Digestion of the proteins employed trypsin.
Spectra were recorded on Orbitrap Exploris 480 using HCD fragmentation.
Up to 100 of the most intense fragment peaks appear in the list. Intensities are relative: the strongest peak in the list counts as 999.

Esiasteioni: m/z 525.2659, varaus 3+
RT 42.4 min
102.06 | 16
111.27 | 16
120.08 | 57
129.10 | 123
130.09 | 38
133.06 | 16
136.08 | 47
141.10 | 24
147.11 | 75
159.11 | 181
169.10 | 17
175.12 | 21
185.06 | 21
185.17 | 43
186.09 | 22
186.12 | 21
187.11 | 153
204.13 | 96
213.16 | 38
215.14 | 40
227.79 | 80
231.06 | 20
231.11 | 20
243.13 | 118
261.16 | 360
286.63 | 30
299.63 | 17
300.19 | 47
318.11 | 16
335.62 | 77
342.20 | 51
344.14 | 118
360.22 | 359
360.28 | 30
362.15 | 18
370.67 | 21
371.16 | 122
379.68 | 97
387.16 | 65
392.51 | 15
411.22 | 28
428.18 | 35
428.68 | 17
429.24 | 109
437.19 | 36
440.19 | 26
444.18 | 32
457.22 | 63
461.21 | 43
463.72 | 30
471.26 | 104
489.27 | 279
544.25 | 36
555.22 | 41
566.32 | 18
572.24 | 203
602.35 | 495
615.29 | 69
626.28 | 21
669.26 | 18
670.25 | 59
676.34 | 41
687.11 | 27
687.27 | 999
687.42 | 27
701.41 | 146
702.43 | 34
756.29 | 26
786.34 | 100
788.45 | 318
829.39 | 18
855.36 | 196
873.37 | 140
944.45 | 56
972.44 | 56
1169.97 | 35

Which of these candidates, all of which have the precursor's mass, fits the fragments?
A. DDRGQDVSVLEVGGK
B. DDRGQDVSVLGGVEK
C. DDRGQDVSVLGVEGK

Answer: A, DDRGQDVSVLEVGGK. Matched b and y ions by option: 19 for A, 16 for B and 17 for C.

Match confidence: secure, 99%
Fragment annotation:
102.06  imm E
129.10  y1-H2O+
130.09  y1-NH3+
147.11  y1+
185.17  internal VL-CO
186.09  internal GQ
186.12  y2-H2O+
187.11  y2-NH3+
204.13  y2+
213.16  internal VL
215.14  internal LE-CO
231.06  b2+
243.13  internal LE
261.16  y3+
286.63  b5++
300.19  internal SVL
335.62  b6-NH3++
342.20  y7-H2O++
344.14  b6++
360.22  y4+
387.16  b3+
428.18  b8-H2O++
428.68  b8-NH3++
429.24  internal SVLE
437.19  b8++
444.18  b4+
457.22  internal DRGQ
471.26  y5-H2O+
489.27  y5+
544.25  a5+
555.22  b5-NH3+
572.24  b5+
602.35  y6+
669.26  b6-H2O+
687.27  b6+
701.41  y7+
786.34  b7+
788.45  y8+
855.36  b8-H2O+
873.37  b8+
944.45  a9+
972.44  b9+